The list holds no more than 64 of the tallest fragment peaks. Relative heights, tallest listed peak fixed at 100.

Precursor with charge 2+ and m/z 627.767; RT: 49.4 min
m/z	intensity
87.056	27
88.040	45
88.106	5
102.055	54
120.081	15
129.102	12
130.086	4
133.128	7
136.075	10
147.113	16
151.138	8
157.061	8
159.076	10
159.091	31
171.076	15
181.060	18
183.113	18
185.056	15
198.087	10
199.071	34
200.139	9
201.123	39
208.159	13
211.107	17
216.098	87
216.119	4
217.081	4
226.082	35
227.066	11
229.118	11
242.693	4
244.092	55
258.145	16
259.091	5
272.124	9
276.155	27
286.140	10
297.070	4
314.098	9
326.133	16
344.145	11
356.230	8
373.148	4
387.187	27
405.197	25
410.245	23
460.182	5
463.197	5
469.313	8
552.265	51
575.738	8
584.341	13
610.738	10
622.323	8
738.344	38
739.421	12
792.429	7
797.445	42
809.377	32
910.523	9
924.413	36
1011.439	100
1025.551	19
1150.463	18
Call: NESDAWFEEK
Match confidence: 0.99
Mods: none
Formula: C55H75N13O21
Calculated mass: 1253.5200 Da
Explained intensity: 64%
From protein: Sorting nexin-2 (SNX2, O60749)
Organism: Homo sapiens
Precursor neutral mass: 1253.519 Da
Order taken from the database: N1-E2
Explained peaks:
87.056,a1
88.040,D immonium
102.055,E immonium
120.081,F immonium
129.102,y1-18
130.086,y1-17
147.113,y1
159.091,W immonium
199.071,internal ES-18
216.098,a2
217.081,internal ES
226.082,b2-18
227.066,b2-17
244.092,b2
258.145,y2-18
259.091,internal EE
276.155,y2
314.098,b3-17
373.148,internal DAW
387.187,y3-18
405.197,y3
460.182,internal SDAW
463.197,internal WFE
552.265,y4
738.344,y5
809.377,y6
924.413,y7
1011.439,y8

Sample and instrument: The biological source of the sample is Homo sapiens. The fragmentation method was HCD.